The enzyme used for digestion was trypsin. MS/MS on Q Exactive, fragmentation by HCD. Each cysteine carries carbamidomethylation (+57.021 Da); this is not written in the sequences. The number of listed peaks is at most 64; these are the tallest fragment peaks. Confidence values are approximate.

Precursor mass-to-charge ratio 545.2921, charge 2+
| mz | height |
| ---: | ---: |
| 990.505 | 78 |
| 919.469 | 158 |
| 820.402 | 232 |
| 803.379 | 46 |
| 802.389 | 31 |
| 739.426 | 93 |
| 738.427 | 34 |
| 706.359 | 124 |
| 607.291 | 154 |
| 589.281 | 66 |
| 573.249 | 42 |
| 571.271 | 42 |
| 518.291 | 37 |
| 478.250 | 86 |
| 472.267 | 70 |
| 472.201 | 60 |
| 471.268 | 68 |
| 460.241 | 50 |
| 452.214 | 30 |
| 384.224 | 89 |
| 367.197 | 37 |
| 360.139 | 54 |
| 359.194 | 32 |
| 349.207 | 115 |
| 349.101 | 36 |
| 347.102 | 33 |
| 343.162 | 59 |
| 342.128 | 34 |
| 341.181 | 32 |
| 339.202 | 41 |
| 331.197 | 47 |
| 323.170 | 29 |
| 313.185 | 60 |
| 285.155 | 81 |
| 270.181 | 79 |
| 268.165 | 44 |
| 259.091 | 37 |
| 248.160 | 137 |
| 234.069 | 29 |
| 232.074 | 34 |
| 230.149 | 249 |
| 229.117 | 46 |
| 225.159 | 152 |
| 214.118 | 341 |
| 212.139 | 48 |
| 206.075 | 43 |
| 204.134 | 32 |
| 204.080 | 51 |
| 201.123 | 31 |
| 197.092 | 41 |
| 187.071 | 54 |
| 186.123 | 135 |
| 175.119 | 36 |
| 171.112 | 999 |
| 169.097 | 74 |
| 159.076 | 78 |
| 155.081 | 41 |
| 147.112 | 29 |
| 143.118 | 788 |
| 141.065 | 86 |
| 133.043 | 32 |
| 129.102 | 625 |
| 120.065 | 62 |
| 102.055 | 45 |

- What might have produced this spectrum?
  VAVNVEETKT [secure]

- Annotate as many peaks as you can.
  102.055  y1-H2O
120.065  y1
143.118  a2
171.112  b2
186.123  internal-VN-CO
201.123  internal-VE-CO
214.118  internal-VN
229.117  internal-VE
230.149  y2-H2O
248.160  y2
259.091  internal-EE
270.181  b3
285.155  internal-AVN
313.185  internal-VNV
331.197  y3-H2O
341.181  internal-ETK-H2O
342.128  internal-EET-H2O
343.162  internal-NVE
349.207  y3
359.194  internal-ETK
360.139  internal-EET
367.197  b4-NH3
384.224  b4
460.241  y8 2+
472.201  internal-NVEE
478.250  y4
589.281  y5-H2O
607.291  y5
706.359  y6
802.389  y7-H2O
803.379  y7-NH3
820.402  y7
919.469  y8
990.505  y9

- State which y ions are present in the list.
  y1, y2, y3, y4, y5, y6, y7, y8 and y9.

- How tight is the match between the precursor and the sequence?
  Expected m/z 545.2930; deviation -1.6 ppm.

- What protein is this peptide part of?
  Apolipoprotein A-I (apoa1, P27007), residues 171 to 180 (not unique: other genes encoding it, 2).

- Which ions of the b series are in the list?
  b2, b3 and b4.